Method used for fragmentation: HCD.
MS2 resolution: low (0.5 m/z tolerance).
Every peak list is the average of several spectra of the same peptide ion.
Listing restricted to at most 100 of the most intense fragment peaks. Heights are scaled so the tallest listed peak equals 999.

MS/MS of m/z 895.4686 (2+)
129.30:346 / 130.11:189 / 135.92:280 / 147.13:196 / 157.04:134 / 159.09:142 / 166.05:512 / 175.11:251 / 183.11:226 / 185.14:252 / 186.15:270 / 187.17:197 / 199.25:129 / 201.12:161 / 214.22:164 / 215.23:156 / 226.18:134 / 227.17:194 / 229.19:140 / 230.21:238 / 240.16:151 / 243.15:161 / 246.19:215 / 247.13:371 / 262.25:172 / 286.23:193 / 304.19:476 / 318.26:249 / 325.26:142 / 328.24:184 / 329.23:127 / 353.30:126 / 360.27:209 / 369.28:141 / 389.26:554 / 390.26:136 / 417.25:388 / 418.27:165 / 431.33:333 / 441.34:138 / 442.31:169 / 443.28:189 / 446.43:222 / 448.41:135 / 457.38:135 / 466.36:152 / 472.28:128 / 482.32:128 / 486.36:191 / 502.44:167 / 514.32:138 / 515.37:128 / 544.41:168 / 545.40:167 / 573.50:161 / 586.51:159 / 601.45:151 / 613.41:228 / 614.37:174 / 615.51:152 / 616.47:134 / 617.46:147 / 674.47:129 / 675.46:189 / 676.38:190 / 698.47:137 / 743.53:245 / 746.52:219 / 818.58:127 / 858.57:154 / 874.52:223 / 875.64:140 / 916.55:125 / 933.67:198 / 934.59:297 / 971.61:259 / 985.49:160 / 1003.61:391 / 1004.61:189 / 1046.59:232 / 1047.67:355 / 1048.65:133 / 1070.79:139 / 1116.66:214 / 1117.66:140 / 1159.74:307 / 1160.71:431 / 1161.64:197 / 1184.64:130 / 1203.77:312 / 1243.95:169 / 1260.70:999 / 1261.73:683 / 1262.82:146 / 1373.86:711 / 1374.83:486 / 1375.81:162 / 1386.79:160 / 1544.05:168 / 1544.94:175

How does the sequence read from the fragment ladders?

Precursor: m/z 895.4686; charge: 2+; neutral mass: 1788.923 Da.

y-ion ladder, read starting at the C-terminus, from H2O plus a proton (19.018):
y1 175.11: +156.09 = R
y3 360.27: +185.16 = a gap that could be A + N, or G + K/Q
y4 431.33: +71.06 = A
y5 544.41: +113.08 = L/I
y6 675.46: +131.05 = M
y7 746.52: +71.06 = A
y8 874.52: +128.00 = K/Q
y9 1003.61: +129.09 = E
y10 1116.66: +113.05 = L/I
y11 1203.77: +87.11 = S
y12 1260.70: +56.93 = G
y13 1373.86: +113.16 = L/I
Delta (MH+ - last y): 416.07 = a gap, left open

Reading the b ions from the N-terminus, with a proton (1.007) as the start:
b2 247.13: +246.12 = a gap that could be D + M, or F + V, or M(+15.99) + V
b3 304.19: +57.06 = G
b4 417.25: +113.06 = L/I
b 674.47: +257.22 = a gap that could be A + W, or E + K/Q, or R + T
b 916.55: +242.08 = a gap that could be E + L/I, or K/Q + N

These steps get as far as [246.12]GLLGSLE(K/Q)AMLA[185.16]R, leaving the gaps open. L stands for leucine or isoleucine, which have the same mass.

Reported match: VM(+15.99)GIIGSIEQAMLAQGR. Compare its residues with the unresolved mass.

246.12 = VM(+15.99) (calculated 246.104)
185.16 = QG (calculated 185.080)
The whole peptide comes to 1788.923 Da, against 1788.923 measured.

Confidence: firm, 99%
Fragment annotation: 175.11 [y1], 214.22 [y2-H2O], 229.19 [b2-H2O], 247.13 [b2], 286.23 [b3-H2O], 304.19 [b3], 360.27 [y3], 389.26 [a4], 417.25 [b4], 431.33 [y4], 502.44 [y9++ or a5], 544.41 [y5], 674.47 [b7], 675.46 [y6], 746.52 [y7], 874.52 [y8], 875.64 [y8 M+1], 916.55 [b9], 1003.61 [y9], 1004.61 [y9 M+1], 1116.66 [y10], 1117.66 [y10 M+1], 1203.77 [y11], 1260.70 [y12], 1261.73 [y12 M+1], 1373.86 [y13], 1374.83 [y13 M+1]